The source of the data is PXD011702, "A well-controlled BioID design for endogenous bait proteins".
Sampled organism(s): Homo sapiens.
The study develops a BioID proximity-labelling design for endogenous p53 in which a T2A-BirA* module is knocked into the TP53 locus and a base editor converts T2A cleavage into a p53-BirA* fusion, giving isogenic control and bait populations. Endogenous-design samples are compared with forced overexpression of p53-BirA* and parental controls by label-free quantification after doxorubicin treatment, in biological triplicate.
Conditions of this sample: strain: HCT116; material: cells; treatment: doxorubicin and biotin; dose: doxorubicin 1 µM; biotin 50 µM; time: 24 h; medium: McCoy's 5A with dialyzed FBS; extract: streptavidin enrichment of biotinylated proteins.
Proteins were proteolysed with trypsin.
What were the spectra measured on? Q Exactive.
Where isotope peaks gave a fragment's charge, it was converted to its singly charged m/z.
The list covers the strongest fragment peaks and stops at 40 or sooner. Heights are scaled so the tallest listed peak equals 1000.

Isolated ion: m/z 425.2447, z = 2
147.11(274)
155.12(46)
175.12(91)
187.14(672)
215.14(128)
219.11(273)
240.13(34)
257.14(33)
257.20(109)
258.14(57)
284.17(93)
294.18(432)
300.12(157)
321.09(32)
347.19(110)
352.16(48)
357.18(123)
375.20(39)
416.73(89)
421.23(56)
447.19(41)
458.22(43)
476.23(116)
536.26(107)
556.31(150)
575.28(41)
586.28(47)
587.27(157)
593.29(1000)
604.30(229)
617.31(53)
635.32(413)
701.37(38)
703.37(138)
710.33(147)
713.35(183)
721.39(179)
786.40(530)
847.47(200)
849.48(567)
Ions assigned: 147.11 -> y1, 294.18 -> y2, 593.29 -> y5, 721.39 -> y6, 257.20 -> b2, 556.31 -> b5, 575.28 -> y5-H2O, 416.73 -> parent-NH3²⁺, 849.48 -> parent, 300.12 -> int. PSD, 447.19 -> int. PSDF
Candidate peptides:
  KKPSDFK | strong
Mass error: -0.9 ppm; Explained intensity: 42%; Bond coverage: 4 of 6; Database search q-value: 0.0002; Measured neutral mass: 848.475 Da